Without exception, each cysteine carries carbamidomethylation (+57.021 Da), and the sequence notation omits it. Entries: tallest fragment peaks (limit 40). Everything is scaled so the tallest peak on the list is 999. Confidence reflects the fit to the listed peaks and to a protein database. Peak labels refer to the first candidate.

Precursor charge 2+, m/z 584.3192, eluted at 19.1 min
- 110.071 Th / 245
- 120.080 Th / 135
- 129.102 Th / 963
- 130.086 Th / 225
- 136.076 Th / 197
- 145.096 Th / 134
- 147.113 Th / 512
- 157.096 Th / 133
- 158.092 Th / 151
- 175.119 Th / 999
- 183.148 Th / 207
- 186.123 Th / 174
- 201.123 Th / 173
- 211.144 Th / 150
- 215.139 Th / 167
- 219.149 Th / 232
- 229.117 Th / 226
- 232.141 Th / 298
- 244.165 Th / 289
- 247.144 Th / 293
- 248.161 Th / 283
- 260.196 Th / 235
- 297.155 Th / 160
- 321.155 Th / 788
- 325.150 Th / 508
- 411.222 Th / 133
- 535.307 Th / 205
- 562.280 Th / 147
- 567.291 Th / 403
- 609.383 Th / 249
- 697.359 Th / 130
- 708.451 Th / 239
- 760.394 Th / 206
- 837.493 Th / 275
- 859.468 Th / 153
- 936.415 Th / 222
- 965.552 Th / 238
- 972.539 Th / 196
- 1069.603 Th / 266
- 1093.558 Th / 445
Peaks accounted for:
175.119 y1
609.383 y5
708.451 y6
837.493 y7
965.552 y8
158.092 y1-NH3
110.071 Imm-H
Call: TTQEVAHILR, probability 0.90
Monoisotopic mass: 1166.6408 Da
Cleavages seen: 5 of 9
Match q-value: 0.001
Protein's organism: Bos taurus
Residues whose order the peaks leave open: A6-L9

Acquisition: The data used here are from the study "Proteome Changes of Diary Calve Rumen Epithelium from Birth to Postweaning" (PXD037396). Sampled organism(s): Bos taurus. Sample conditions: strain: Holstein; material: rumen epithelium. Proteins were subjected to digestion with trypsin. Instrument used: Q Exactive HF. Fragmentation used: HCD.